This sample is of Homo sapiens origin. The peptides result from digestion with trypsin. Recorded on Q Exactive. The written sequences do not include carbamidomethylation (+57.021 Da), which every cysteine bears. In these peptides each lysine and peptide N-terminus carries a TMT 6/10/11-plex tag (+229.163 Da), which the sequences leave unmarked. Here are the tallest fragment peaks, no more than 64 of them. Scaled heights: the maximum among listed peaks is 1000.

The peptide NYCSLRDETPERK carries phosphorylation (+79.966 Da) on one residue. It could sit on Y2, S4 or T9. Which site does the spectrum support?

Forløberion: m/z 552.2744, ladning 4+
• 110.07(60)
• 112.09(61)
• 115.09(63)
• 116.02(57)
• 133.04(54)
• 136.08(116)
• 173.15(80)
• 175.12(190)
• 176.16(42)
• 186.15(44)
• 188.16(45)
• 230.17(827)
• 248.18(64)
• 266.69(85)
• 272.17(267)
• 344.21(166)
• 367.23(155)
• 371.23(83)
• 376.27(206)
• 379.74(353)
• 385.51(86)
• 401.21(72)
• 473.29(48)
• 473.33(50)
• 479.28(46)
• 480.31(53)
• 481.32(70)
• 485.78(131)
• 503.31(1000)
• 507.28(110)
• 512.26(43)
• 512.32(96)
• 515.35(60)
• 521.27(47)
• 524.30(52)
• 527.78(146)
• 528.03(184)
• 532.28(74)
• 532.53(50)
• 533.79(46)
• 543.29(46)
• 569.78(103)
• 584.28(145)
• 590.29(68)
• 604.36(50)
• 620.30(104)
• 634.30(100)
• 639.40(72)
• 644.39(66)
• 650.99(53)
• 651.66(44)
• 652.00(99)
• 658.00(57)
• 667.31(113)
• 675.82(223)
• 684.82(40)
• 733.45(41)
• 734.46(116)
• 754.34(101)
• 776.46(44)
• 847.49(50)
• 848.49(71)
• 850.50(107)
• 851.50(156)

Site assignment: T9 (NYCSLRDET[Phospho]PERK). The signal assigned to b7++ at 569.78, b8++ at 634.30 and b4 at 754.34 is compatible with T9 and not with S4. T9 accounts for b2 at 507.28, b7++ at 569.78 and b3 at 667.31, which Y2 cannot do.

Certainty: firm
Fragment ions:
- 230.17: intact tag
- 379.74: y4++
- 675.82: b9-H3PO4++
- 376.27: y1
- 528.03: precursor-H3PO4++++ 13C
- 344.21: b1
- 527.78: precursor-H3PO4++++
- 485.78: y6-H3PO4++
- 136.08: Imm-Y
- 667.31: b3
- 507.28: b2
- 569.78: b7++
- 754.34: b4
- 634.30: b8++
- 266.69: y2++
- 371.23: y4-NH3++
- 644.39: y3-NH3
- 112.09: Imm-R-NH3
- 515.35: y2-NH3
- 133.04: Imm-C(cam)
- 479.28: a2
- 543.29: y7-H3PO4++
- 512.26: b6++